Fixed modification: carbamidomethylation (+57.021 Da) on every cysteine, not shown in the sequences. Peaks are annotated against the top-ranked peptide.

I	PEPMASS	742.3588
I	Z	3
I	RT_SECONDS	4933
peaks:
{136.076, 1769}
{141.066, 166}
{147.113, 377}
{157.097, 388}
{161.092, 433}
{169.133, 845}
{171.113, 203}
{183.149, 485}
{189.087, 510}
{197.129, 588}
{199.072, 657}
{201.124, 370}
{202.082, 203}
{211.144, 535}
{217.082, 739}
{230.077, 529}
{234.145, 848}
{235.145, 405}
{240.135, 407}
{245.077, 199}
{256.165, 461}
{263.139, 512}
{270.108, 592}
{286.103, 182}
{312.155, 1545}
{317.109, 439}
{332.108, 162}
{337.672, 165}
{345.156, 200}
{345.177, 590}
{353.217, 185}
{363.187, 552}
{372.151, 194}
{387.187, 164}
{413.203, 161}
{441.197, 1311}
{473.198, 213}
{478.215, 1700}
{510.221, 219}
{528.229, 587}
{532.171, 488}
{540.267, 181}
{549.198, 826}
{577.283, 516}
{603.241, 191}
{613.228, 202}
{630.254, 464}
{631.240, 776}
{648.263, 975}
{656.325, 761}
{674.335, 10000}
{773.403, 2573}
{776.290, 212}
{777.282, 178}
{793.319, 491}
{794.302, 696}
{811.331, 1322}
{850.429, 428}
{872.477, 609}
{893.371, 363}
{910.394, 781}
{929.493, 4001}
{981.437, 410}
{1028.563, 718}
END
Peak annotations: 147.113 y1 +K, 234.145 y2 +S, 363.187 y3 +E, 478.215 y4 +D, 577.283 y5 +V, 674.335 y6 +P, 337.672 y6++, 773.403 y7 +V, 872.477 y8 +V, 929.493 y9 +G, 1028.563 y10 +V, 189.087 b2 +TS, 549.198 b5 +DNM, 648.263 b6 +V, 811.331 b7 +Y, 910.394 b8 +V, 981.437 b9 +A, 345.177 y3-H2O, 656.325 y6-H2O, 286.103 b3-H2O, 532.171 b5-NH3, 630.254 b6-H2O, 631.240 b6-NH3, 793.319 b7-H2O, 794.302 b7-NH3, 893.371 b8-NH3, 161.092 a2, 157.097 internal VG, 169.133 internal VP-CO, 171.113 internal VA, 197.129 internal VP, 199.072 internal SE-H2O, 202.082 internal DN-CO, 217.082 internal SE, 230.077 internal DN, 235.145 internal VY-CO, 245.077 internal DE, 256.165 internal VGV, 263.139 internal VY, 312.155 internal PVD, 317.109 internal SDN, 332.108 internal DES, 345.156 internal NMV, 353.217 internal GVVP, 387.187 internal VASE, 441.197 internal PVDE, 528.229 internal PVDES, 136.076 imm Y
Proposed sequence: TSDNMVYVASEVGVVPVDESK
Confidence: 0.99
Elemental formula: C95H153N23O36S; Theoretical neutral mass: 2224.0569 Da; Error: -1.1 ppm; Share of listed intensity explained: 90%; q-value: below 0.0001; Neutral mass: 2224.055 Da; Order taken from the database: T1-S2, D3-M5, S10-E11

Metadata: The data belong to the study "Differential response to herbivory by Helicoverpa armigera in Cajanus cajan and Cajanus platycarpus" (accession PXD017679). The sample was taken from Cajanus cajan. Leaf proteomes of pod borer susceptible Cajanus cajan and resistant wild relative Cajanus platycarpus are compared after Helicoverpa armigera herbivory. The design likely includes control and herbivore-fed leaves at time points such as 96 h. Sample details: material: leaf. Digestion enzyme: trypsin. Measurements were performed with Q Exactive HF as the instrument.